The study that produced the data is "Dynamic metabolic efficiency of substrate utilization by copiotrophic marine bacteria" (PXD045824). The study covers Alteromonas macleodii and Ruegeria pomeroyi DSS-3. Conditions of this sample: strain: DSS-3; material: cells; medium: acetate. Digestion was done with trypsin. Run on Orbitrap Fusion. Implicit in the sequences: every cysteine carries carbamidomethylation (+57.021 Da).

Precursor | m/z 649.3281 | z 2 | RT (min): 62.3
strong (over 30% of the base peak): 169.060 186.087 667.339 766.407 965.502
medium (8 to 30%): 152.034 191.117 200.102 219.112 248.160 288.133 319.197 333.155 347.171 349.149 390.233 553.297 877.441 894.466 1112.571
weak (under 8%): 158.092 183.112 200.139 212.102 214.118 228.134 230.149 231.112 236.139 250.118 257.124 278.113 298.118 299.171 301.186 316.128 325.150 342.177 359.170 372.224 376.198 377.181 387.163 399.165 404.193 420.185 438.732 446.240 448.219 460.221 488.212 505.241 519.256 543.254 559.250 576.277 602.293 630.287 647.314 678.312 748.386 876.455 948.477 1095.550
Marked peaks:
248.160 → y2
319.197 → y3
390.233 → y4
553.297 → y5
667.339 → y6
766.407 → y7
894.466 → y8
965.502 → y9
1112.571 → y10
186.087 → b2
333.155 → b3
404.193 → b4
230.149 → y2-H2O
301.186 → y3-H2O
372.224 → y4-H2O
876.455 → y8-H2O
877.441 → y8-NH3
438.732 → y8-H2O²⁺
948.477 → y9-NH3
1095.550 → y10-NH3
169.060 → b2-NH3
316.128 → b3-NH3
387.163 → b4-NH3
158.092 → a2
376.198 → a4
191.117 → int FA-CO
200.102 → int AQ
200.139 → int QV-CO
214.118 → int VN
219.112 → int FA
228.134 → int QV
250.118 → int NY-CO
278.113 → int NY
299.171 → int AQV
342.177 → int QVN
347.171 → int QFA
349.149 → int NYA
377.181 → int VNY
420.185 → int NYAA
446.240 → int FAQV
448.219 → int VNYA
505.241 → int QVNY
Peptide call: GQFAQVNYAATK, near certain
Backbone bonds with an ion: 9 of 11
Observed mass: 1296.642 Da